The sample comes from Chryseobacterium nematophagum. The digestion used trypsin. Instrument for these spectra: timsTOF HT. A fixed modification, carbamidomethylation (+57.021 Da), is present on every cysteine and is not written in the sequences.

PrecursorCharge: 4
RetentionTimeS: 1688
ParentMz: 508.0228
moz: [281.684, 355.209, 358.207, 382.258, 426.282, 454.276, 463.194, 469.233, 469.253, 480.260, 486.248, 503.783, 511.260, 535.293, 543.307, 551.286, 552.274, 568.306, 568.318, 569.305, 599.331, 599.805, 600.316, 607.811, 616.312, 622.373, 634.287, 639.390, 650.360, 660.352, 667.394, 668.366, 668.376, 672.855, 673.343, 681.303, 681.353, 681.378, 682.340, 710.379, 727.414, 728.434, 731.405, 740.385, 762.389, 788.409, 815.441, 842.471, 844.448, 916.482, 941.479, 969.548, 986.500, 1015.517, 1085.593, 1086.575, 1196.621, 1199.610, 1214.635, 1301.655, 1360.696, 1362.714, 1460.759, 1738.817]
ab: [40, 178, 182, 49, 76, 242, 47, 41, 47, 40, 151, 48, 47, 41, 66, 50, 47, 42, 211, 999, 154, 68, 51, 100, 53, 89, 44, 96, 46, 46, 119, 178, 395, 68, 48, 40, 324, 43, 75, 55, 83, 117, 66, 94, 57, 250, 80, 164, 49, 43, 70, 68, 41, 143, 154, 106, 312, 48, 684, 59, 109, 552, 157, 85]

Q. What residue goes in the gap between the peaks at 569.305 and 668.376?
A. Peak-to-peak difference 99.071; matches valine (V), residue mass 99.068.

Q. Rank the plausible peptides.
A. RPTVN[+0.9840]VFEN[+0.9840]KNKIENPK (confidence 98%)

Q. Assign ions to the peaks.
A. b3+ (355.21) | y3+ (358.21) | a4+ (426.28) | b4+ (454.28) | y4-H2O+ (469.23) | y9++ (543.31) | b5-H2O+ (551.29) | b5-NH3+ (552.27) | b5+ (569.31) | y10++ (607.81) | b6-H2O+ (650.36) | b6+ (668.38) | y11-NH3++ (672.86) | y11++ (681.35) | y6+ (728.43) | y13++ (788.41) | b7+ (815.44) | y7+ (842.47) | y9+ (1085.59) | y10-H2O+ (1196.62) | y10+ (1214.64) | b11+ (1301.66) | y12+ (1460.76)

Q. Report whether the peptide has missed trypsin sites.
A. Yes, 2; the enzyme did not cut after K10 and K12.

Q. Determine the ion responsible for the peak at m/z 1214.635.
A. You are looking at y10+ at m/z 1214.635, which corresponds to the last 10 residues (ENKNKIENPK), charge 1+.

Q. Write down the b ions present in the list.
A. b3, b4, b5, b6, b7 and b11.